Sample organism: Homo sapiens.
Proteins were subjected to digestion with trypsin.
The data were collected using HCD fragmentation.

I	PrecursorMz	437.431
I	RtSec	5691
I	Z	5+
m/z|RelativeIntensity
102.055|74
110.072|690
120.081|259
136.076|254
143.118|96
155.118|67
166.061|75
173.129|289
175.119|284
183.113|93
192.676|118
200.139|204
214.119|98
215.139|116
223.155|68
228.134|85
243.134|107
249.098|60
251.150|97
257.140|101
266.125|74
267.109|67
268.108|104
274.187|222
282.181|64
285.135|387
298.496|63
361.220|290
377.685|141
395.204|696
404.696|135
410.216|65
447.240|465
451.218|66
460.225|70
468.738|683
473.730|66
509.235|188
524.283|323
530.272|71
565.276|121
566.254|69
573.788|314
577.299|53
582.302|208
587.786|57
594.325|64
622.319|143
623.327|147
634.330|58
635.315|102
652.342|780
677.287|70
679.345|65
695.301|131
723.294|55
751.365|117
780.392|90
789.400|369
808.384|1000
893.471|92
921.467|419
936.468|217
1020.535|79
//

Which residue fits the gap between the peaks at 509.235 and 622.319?
Gap: 113.084 | Match: leucine or isoleucine (L/I) | Residue mass: 113.084

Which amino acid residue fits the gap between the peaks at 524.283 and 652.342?
The peaks are 128.059 apart, matching glutamine (Q) with residue mass 128.059.

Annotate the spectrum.
y1 (175.119) | y2 (274.187) | y3 (361.220) | y4 (524.283) | y5 (652.342) | y6 (789.400) | y6(2+) (395.204) | y7 (936.468) | y7(2+) (468.738) | y9(2+) (582.302) | b2 (243.134) | b4 (509.235) | b5 (622.319) | b6 (751.365) | b7 (808.384) | b7(2+) (404.696) | b8 (921.467) | b9 (1020.535) | y5-H2O (634.330) | y5-NH3 (635.315) | y7-NH3(2+) (460.225) | y9-NH3(2+) (573.788) | y10-NH3(2+) (623.327) | a2 (215.139) | a5 (594.325) | a7 (780.392) | a8 (893.471) | internal-NI-CO (200.139) | internal-VN (214.119) | internal-HL-CO (223.155) | internal-NI (228.134) | internal-EH-H2O (249.098) | internal-HL (251.150) | internal-FH-CO (257.140) | internal-HQ (266.125) | internal-EH (267.109) | internal-FH (285.135) | imm E (102.055) | imm H (110.072) | imm F (120.081) | imm Y (136.076)

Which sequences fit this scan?
LEEHLEGIVNIFHQYSVR
Est. probability: 0.99

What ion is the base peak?
The ion b7 accounts for m/z 808.384: the first 7 residues (LEEHLEG), charge 1+.

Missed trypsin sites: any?
No missed sites.